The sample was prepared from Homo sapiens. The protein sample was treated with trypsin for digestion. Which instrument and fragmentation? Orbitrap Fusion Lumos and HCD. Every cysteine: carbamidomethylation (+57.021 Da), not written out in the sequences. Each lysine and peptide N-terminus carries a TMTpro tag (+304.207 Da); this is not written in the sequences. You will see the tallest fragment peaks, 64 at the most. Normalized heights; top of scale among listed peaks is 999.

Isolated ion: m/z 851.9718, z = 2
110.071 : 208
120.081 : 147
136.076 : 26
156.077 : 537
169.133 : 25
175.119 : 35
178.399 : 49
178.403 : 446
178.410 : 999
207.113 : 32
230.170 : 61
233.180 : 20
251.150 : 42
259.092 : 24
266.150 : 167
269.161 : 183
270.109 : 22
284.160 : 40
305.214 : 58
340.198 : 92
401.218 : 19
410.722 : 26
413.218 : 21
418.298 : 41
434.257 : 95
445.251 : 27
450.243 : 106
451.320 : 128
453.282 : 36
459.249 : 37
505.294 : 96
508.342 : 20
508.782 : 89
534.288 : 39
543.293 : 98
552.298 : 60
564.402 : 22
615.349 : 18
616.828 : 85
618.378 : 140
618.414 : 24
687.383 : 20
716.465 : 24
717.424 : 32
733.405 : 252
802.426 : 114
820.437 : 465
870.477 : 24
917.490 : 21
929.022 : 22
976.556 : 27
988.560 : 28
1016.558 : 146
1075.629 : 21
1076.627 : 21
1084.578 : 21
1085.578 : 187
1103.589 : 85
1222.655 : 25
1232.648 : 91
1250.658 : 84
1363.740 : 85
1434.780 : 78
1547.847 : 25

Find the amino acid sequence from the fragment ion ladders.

Precursor: m/z 851.9718; charge: 2+; neutral mass: 1701.929 Da.

y-ion ladder, read starting at the C-terminus, from H2O plus a proton (19.018):
y1 156.077: +137.059 = H
y2 269.161: +113.084 = L/I
y3 340.198: +71.037 = A
y4 453.282: +113.084 = L/I
y6 687.383: +234.101 = tentatively A + Y, or F + S, or H + P, order unknown
Step from the last y ion to MH+: 1015.55 = a gap of unknown composition

b ions: N-terminus first, starting mass one proton (1.007):
b1 434.257: +433.250 = E with the terminal +304.21
b2 505.294: +71.037 = A
b3 618.378: +113.084 = L/I
b4 733.405: +115.027 = D
b5 820.437: +87.032 = S
b6 917.490: +97.053 = P
b7 1016.558: +99.068 = V
b8 1103.589: +87.031 = S
b9 1250.658: +147.069 = F
b10 1363.740: +113.082 = L/I
b11 1434.780: +71.040 = A
Spacing between the final b ion and MH+ minus water: 250.15 = tentatively H + L/I, order unknown

So the match is EAIDSPVSFLALH, and its mass works out to 1701.926 Da. The ladders do not distinguish L from I.

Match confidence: confident
Fragment matches: 110.071 [imm H]; 120.081 [imm F]; 156.077 [y1]; 251.150 [y2-H2O]; 266.150 [int SPV-H2O]; 269.161 [y2]; 284.160 [int SPV]; 305.214 [cleaved tag]; 340.198 [y3]; 434.257 [b1]; 453.282 [y4]; 505.294 [b2]; 615.349 [int PVSFLA]; 618.378 [b3]; 687.383 [y6]; 733.405 [b4]; 802.426 [b5-H2O]; 820.437 [b5]; 917.490 [b6]; 988.560 [a7]; 1016.558 [b7]; 1103.589 [b8]; 1222.655 [a9]; 1232.648 [b9-H2O]; 1250.658 [b9]; 1363.740 [b10]; 1434.780 [b11]